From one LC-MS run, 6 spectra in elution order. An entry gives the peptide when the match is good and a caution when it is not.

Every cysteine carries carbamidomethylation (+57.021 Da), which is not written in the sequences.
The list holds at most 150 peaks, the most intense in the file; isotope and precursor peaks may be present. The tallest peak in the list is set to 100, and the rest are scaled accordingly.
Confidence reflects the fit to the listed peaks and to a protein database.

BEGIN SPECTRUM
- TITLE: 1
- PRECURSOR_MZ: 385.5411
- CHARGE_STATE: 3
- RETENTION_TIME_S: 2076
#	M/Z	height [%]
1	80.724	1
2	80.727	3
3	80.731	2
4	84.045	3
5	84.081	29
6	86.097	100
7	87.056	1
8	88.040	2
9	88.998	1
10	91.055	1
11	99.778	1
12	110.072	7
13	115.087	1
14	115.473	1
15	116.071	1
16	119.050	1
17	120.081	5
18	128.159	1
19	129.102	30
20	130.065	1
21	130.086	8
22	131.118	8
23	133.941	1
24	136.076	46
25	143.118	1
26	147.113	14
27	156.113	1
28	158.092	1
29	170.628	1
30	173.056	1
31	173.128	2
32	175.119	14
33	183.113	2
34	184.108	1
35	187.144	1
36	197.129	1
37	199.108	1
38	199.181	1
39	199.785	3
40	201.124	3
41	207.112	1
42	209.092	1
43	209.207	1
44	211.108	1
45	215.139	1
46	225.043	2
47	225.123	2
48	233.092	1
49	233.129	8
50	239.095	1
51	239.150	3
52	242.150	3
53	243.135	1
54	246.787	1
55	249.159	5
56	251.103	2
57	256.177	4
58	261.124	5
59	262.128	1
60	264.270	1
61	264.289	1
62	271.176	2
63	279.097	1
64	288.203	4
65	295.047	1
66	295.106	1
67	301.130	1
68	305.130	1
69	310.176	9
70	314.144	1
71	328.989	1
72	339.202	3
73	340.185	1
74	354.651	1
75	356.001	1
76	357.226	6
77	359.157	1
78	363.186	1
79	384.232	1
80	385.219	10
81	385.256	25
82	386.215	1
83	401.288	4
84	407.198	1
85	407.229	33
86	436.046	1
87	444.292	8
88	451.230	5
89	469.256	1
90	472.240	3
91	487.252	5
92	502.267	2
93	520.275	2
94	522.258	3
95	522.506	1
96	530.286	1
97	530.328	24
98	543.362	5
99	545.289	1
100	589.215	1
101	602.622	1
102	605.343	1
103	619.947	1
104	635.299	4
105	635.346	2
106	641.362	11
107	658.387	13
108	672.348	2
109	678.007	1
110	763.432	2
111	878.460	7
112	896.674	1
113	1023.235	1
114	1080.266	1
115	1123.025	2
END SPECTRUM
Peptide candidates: {"LYDKIDPYK": "almost certain"}
Calculated mass: 1153.6019 Da
Protein: Acyl carrier protein (A0AA82N8I4)
Organism: Schistosoma mansoni
Interpreted peaks: 147.113 is y1 +K, 310.176 is y2 +Y, 407.229 is y3 +P, 522.258 is y4 +D, 635.346 is y5 +I, 763.432 is y6 +K, 878.460 is y7 +D, 520.275 is b4, 129.102 is y1-H2O, 130.086 is y1-NH3, 502.267 is b4-H2O, 249.159 is a2, 233.129 is internal PY-CO, 251.103 is internal YD-CO, 261.124 is internal PY, 279.097 is internal YD, 472.240 is internal DKID, 84.081 is Imm-K-NH3, 86.097 is Imm-L/I, 88.040 is Imm-D, 136.076 is Imm-Y, 262.128 is internal PY M+1

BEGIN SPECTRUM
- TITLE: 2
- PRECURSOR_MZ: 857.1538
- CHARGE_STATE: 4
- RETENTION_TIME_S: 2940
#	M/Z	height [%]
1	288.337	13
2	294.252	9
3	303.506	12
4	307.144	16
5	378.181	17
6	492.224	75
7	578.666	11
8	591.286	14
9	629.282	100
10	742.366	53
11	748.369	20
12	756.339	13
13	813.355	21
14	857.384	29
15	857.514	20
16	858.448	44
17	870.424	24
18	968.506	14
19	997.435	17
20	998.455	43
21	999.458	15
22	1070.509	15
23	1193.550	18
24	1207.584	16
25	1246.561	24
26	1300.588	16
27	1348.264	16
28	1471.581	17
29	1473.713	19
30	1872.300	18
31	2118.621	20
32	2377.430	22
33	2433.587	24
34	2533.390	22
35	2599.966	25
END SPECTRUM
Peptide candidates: {"[+42.0106]-M[+15.9949]ISHQTGPSITFPDRISAENDAEQLHNACK": "highly likely"}
Calculated mass: 3424.5776 Da
Interpreted peaks: 307.144 is y2 +CK, 378.181 is y3 +A, 492.224 is y4 +N, 629.282 is y5 +H, 742.366 is y6 +L, 870.424 is y7 +Q, 1070.509 is y9 +AE, 756.339 is b6, 813.355 is b7 +G, 997.435 is b9 +PS, 591.286 is b5-CH4SO, 1193.550 is b11-H2O

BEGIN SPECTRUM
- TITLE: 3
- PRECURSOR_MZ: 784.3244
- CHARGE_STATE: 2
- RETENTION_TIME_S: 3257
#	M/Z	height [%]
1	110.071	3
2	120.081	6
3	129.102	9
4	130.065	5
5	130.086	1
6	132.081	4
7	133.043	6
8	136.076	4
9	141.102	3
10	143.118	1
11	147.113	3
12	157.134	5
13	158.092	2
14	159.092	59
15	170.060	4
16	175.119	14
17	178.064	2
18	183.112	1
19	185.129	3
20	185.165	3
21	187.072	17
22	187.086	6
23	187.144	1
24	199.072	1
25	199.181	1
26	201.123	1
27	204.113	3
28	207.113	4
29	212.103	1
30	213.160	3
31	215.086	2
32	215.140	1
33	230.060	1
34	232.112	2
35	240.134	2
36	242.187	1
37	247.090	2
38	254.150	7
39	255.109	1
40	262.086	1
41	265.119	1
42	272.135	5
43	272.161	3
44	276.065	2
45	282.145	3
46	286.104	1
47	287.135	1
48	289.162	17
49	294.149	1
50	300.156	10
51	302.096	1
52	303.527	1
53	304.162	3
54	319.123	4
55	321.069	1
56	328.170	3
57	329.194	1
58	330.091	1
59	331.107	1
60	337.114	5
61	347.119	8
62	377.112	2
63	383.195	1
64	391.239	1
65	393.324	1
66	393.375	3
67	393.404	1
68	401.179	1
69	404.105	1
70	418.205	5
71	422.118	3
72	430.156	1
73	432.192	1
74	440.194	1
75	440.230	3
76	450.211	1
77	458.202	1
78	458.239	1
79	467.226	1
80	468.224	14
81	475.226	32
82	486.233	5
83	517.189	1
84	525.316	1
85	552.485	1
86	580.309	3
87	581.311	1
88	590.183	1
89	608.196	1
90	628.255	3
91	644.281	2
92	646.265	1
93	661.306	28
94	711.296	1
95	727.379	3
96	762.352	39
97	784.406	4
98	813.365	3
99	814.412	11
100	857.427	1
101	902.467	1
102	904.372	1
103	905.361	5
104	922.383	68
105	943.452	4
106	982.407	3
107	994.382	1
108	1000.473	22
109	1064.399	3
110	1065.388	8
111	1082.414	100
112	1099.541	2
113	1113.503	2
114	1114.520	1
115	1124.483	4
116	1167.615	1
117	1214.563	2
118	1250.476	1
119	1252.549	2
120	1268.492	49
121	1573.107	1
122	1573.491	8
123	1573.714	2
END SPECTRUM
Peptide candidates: {"EGIWCCTWGENR": "almost certain"}
Calculated mass: 1566.6344 Da
Interpreted peaks: 175.119 is y1 +R, 289.162 is y2 +N, 418.205 is y3 +E, 475.226 is y4 +G, 661.306 is y5 +W, 762.352 is y6 +T, 922.383 is y7 +C, 1082.414 is y8 +C, 1268.492 is y9 +W, 187.072 is b2 +EG, 300.156 is b3 +I, 486.233 is b4 +W, 646.265 is b5 +C, 158.092 is y1-NH3, 272.135 is y2-NH3, 401.179 is y3-NH3, 458.202 is y4-NH3, 644.281 is y5-NH3, 904.372 is y7-H2O, 905.361 is y7-NH3, 1064.399 is y8-H2O, 1065.388 is y8-NH3, 1250.476 is y9-H2O, 711.296 is y11-NH3²⁺, 282.145 is b3-H2O, 468.224 is b4-H2O, 628.255 is b5-H2O, 272.161 is a3, 458.239 is a4, 262.086 is internal CT, 319.123 is internal WC-CO, 321.069 is internal CC, 347.119 is internal WC, 404.105 is internal CCT-H2O, 422.118 is internal CCT, 608.196 is internal WCCT, 133.043 is Imm-C(cam), 159.092 is Imm-W

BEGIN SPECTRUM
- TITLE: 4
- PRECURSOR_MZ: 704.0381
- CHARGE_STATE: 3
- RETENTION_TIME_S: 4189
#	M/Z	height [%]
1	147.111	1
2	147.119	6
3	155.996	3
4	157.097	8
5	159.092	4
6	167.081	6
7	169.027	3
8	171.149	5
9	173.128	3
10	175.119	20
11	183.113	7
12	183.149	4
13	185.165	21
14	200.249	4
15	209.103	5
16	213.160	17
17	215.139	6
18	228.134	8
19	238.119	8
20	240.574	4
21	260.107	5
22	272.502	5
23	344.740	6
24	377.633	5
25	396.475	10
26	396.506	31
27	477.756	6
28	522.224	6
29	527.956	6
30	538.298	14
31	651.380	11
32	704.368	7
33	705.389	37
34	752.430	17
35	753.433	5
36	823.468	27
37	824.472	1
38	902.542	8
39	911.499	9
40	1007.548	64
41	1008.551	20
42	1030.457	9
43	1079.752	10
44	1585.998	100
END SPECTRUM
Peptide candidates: {"VIVCQFEINPSATLYSLR": "highly likely"}
Calculated mass: 2109.0929 Da
Protein: Ribokinase (G4VBK5)
Organism: Schistosoma mansoni
Interpreted peaks: 175.119 is y1 +R, 538.298 is y4 +YSL, 651.380 is y5 +L, 752.430 is y6 +T, 823.468 is y7 +A, 1007.548 is y9 +PS, 213.160 is b2 +VI, 185.165 is a2, 753.433 is y6 M+1, 824.472 is y7 M+1, 1008.551 is y9 M+1

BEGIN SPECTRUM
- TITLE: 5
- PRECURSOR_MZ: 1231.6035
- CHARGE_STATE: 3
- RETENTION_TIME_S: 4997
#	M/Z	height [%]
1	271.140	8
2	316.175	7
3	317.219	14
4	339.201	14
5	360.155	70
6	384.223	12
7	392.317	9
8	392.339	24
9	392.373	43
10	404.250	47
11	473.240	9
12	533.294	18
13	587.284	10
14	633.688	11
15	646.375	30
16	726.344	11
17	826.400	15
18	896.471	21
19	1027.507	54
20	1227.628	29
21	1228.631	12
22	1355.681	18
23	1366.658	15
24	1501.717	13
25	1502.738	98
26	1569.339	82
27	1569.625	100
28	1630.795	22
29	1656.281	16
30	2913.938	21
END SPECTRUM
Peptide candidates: {"IVGNPFDLNTTQGPQVDEHQFQTVMSYIESGIK": "highly likely"}
Calculated mass: 3691.7828 Da
Protein: Putative aldehyde dehydrogenase (G4VN20)
Organism: Schistosoma mansoni
Interpreted peaks: 317.219 is y3 +GIK, 404.250 is y4 +S, 533.294 is y5 +E, 646.375 is y6 +I, 896.471 is y8 +SY, 1027.507 is y9 +M, 1227.628 is y11 +TV, 1355.681 is y12 +Q, 1502.738 is y13 +F, 1630.795 is y14 +Q, 384.223 is b4, 726.344 is b7-NH3, 271.140 is internal VGN, 360.155 is internal PFD, 473.240 is internal PFDL, 587.284 is internal PFDLN, 1228.631 is y11 M+1

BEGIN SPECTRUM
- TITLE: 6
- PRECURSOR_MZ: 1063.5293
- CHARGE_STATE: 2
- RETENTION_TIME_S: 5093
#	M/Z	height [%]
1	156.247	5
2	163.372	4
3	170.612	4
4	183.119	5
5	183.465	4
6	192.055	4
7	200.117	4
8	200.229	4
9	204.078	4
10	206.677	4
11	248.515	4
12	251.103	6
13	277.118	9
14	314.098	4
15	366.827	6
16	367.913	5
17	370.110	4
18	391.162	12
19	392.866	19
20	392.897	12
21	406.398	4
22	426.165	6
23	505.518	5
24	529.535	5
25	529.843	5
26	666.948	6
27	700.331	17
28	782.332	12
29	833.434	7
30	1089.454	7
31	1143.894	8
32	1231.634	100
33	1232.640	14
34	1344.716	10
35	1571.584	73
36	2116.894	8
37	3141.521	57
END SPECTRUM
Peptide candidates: {"DYFENLLPMAVTEAVNTAK": "about even"}
Interpreted peaks: 833.434 is y8, 1231.634 is y12, 1344.716 is y13 +L, 426.165 is b3 +DYF, 782.332 is b6 +ENL, 251.103 is a2, 391.162 is internal FEN, 1232.640 is y12 M+1

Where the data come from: Sampled organism(s): Schistosoma mansoni. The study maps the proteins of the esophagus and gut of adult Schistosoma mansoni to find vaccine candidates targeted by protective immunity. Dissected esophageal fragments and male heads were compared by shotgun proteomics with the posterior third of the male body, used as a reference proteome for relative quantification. Conditions of this sample: material: esophageal fragment; time: adult, 45 days after mouse infection. Proteolysis: trypsin.